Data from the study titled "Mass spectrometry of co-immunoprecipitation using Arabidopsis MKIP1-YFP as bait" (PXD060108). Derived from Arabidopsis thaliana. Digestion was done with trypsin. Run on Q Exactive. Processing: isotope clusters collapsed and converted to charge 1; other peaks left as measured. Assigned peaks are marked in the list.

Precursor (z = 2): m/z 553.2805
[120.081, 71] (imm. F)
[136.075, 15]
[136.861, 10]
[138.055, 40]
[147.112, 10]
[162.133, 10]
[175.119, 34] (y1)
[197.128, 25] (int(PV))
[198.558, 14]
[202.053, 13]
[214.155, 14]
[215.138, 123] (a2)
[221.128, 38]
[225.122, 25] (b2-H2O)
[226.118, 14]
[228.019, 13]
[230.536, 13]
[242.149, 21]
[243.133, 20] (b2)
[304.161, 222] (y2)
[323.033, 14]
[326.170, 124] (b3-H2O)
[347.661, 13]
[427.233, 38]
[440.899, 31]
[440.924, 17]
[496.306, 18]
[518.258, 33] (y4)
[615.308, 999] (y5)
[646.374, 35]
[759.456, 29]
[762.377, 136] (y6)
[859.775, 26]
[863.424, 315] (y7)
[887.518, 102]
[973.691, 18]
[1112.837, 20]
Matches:
1. ELTFPVDER	99%
Formula: C49H76N12O17
Monoisotopic mass: 1104.5451 Da
Precursor mass error: +1.2 ppm
Share of listed intensity explained: 78%
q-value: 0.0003
Neutral mass: 1104.546 Da
Order not fixed by the main ion series: E1-L2, V6-D7